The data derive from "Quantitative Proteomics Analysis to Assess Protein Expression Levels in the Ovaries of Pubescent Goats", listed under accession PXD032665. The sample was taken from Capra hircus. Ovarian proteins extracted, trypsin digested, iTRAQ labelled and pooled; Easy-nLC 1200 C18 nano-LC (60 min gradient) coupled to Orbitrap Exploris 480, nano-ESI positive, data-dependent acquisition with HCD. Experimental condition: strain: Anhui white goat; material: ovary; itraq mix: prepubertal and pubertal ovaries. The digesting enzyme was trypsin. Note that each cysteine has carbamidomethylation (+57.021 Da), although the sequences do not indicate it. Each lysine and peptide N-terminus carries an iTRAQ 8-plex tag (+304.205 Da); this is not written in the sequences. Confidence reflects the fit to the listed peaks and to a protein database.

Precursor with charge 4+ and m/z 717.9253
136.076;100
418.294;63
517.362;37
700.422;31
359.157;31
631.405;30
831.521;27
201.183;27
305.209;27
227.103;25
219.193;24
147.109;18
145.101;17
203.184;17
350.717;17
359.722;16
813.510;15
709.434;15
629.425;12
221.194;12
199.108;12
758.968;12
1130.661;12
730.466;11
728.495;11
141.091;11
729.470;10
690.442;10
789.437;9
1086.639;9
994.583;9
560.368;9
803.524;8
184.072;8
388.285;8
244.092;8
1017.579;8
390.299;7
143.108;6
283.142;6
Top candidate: LVNSLYPDGSKPVKVPEN (prob. 90%)
Mods: only the fixed ones | Molecular formula: C109[13C]21H214N31[15N]3O37 | Calculated monoisotopic mass: 2867.6525 Da | Bonds covered: 7 of 17 | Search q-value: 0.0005 | Measured neutral mass: 2867.672 Da | Cleavage: one end was not made by the enzyme | Residues whose order the peaks leave open: S4-L5, P7-K11, P12-V15, P16-N18
Marked peaks:
- imm Y, 136.076
- b1, 418.294
- b2, 517.362
- b4-18, 700.422
- y3, 359.157
- b3, 631.405
- b5, 831.521
- tag ion, 305.209
- int. PE, 227.103
- b5-18, 813.510
- int. KPV, 629.425
- int. PE-28, 199.108
- int. PVKV, 728.495
- int. PDGSK, 789.437
- y7, 1086.639
- b6, 994.583
- a5, 803.524
- y2-18, 244.092
- a1, 390.299